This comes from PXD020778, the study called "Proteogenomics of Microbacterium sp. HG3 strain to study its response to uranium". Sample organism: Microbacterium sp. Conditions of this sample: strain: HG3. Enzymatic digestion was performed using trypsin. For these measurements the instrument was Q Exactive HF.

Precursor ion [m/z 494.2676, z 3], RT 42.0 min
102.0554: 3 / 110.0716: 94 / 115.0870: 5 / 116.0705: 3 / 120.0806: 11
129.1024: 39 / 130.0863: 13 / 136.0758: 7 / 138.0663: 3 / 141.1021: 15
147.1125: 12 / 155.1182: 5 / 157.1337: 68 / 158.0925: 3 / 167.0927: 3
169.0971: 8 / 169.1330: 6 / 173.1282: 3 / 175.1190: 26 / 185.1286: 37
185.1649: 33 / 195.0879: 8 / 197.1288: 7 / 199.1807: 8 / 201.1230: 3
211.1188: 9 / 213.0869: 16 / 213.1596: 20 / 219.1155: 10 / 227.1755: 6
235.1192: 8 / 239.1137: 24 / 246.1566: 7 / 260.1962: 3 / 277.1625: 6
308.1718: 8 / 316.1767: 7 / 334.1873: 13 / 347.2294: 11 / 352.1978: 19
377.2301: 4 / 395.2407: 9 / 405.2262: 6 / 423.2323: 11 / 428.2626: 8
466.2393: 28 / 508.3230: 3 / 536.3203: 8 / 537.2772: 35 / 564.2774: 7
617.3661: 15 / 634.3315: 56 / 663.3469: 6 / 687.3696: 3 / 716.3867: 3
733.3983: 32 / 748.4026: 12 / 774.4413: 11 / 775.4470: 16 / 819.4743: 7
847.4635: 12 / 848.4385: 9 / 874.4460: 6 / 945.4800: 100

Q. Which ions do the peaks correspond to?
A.
- y1+, 175.1190
- y2+, 246.1566
- y4+, 466.2393
- y5+, 537.2772
- y6+, 634.3315
- y7+, 733.3983
- y9+, 945.4800
- b2+, 185.1286
- b5+, 536.3203
- b7+, 748.4026
- b8+, 847.4635
- y1-NH3+, 158.0925
- a2+, 157.1337
- a5+, 508.3230
- a8+, 819.4743
- PA-CO internal, 141.1021
- PA internal, 169.0971
- VP-CO internal, 169.1330
- VP internal, 197.1288
- TH-CO internal, 211.1188
- PD internal, 213.0869
- HP internal, 235.1192
- TH internal, 239.1137
- LTH-H2O internal, 334.1873
- LTH internal, 352.1978
- ALTH internal, 423.2323
- imm(H), 110.0716
- imm(Y), 136.0758

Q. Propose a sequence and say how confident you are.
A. LALTHPDVPAGYAR - 99%

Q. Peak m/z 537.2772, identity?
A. The peak at m/z 537.2772 is the ion y5+, which here means the last 5 residues (AGYAR), charge 1+.

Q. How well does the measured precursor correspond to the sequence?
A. Referenced to the computed m/z of 494.2684, the error is -1.6 ppm.